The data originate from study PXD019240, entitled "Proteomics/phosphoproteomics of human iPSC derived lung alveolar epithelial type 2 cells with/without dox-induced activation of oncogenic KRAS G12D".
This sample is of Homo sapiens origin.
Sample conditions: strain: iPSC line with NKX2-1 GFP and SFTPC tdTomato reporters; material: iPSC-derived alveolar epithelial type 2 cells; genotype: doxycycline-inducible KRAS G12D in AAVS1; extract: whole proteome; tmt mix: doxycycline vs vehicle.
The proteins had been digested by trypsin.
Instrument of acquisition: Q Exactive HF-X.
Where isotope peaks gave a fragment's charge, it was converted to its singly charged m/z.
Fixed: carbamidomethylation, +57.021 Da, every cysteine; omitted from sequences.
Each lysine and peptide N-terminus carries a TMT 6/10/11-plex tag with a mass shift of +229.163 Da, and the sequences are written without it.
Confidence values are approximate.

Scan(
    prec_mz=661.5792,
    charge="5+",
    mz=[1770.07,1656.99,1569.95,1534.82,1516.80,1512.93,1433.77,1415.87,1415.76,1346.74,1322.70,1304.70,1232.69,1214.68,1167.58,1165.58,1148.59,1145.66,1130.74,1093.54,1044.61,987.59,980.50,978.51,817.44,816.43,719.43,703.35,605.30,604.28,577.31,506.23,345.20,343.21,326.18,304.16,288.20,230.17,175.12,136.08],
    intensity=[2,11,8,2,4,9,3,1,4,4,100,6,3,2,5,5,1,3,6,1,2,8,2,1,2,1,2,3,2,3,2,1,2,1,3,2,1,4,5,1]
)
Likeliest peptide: VKEGN[+0.9840]GTSNSTLSGPGLDSKPGKR (prob. 95%)
Modified residues: deamidation on N5; Molecular formula: C130[13C]16H247N35[15N]4O46; Theoretical neutral mass: 3302.8606 Da; Organism: Homo sapiens
Ions assigned:
| m/z | ion |
|---|---|
| 175.12 | y1 |
| 230.17 | intact tag |
| 987.59 | b5 |
| 1044.61 | b6 |
| 1130.74 | y6 |
| 1145.66 | b7 |
| 1214.68 | b8-H2O |
| 1232.69 | b8 |
| 1346.74 | b9 |
| 1415.76 | b10-H2O |
| 1415.87 | y9 |
| 1433.77 | b10 |
| 1512.93 | y10 |
| 1516.80 | b11-H2O |
| 1534.82 | b11 |
| 1569.95 | y11 |
| 1656.99 | y12 |
| 1770.07 | y13 |